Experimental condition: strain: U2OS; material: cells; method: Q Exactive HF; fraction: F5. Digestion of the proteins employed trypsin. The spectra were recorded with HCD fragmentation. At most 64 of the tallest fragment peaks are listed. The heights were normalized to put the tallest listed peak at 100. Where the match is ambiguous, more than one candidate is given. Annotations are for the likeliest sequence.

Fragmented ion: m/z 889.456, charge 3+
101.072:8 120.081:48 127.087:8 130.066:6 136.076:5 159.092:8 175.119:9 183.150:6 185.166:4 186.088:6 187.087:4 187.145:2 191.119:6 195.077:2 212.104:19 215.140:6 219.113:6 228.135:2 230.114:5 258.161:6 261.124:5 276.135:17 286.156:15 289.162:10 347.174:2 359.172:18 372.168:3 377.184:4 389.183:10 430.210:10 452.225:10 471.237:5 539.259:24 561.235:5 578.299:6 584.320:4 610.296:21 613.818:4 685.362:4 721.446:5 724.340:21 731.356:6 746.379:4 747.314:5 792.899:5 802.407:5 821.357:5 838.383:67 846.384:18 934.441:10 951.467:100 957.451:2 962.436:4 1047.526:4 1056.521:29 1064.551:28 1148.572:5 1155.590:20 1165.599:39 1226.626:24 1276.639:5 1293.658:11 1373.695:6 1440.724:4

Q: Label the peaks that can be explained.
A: y1 +R 175.119 | y2 +N 289.162 | y3 +Y 452.225 | y4 +S 539.259 | y5 +A 610.296 | y6 +N 724.340 | y7 +N 838.383 | y8 +I 951.467 | y9 +I 1064.551 | y10 +T 1165.599 | y11 +Q 1293.658 | y12 +F 1440.724 | b2 +VW 286.156 | b4 +GQ 471.237 | b5 +L 584.320 | b6 +M[Oxidation] 731.356 | b7 +D 846.384 | b9 +PI 1056.521 | b10 +V 1155.590 | b11 +A 1226.626 | b12 +F 1373.695 | y4-18^2 261.124 | y7-17 821.357 | y8-17 934.441 | y9-17 1047.526 | y10-17 1148.572 | y11-17 1276.639 | a2 258.161 | int GQ 186.088 | int TI-28 187.145 | int AF-28 191.119 | int QT-18 212.104 | int TI 215.140 | int AF 219.113 | int IN 228.135 | int QT 230.114 | int FQ 276.135 | int AFQ 347.174 | int FQT-18 359.172 | int WGQ 372.168 | int FQT 377.184 | int QLM[Oxidation] 389.183 | immonium Q 101.072 | immonium F 120.081 | immonium Y 136.076 | immonium W 159.092

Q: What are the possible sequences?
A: VWGQLM[Oxidation]DPIVAFQTIINNASYNR (prob. 0.99)

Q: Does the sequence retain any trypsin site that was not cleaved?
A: No site was missed.

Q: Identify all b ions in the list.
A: b2, b4, b5, b6, b7, b9, b10, b11 and b12.

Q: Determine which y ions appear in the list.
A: y1, y2, y3, y4, y5, y6, y7, y8, y9, y10, y11 and y12.

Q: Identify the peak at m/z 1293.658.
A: Ion: y11. m/z: 1293.658. Corresponds to the last 11 residues (QTIINNASYNR), charge 1+.